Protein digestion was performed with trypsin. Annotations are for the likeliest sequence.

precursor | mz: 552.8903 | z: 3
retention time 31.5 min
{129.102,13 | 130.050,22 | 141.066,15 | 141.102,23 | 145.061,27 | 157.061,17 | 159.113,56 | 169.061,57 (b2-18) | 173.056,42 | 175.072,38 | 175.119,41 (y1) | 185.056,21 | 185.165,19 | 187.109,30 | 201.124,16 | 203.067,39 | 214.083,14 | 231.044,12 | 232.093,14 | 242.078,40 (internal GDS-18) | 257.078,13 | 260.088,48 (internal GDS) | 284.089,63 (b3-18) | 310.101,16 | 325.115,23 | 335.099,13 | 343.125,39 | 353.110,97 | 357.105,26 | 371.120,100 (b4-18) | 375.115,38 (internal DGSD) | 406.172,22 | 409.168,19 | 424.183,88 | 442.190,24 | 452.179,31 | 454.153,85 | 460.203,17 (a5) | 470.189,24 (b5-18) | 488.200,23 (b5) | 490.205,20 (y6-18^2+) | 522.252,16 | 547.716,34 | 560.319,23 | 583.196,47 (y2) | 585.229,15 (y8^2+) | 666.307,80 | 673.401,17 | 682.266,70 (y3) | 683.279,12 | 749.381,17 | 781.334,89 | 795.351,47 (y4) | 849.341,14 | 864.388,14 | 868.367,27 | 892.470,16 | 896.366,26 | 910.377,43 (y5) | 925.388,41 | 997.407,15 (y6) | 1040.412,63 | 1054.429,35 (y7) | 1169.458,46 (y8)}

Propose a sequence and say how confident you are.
{"EGDSVDGSDLVC(+305.07)R": "90%"}

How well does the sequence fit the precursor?
Computed m/z 552.8874, giving +5.3 ppm error.

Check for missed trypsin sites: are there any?
No, none.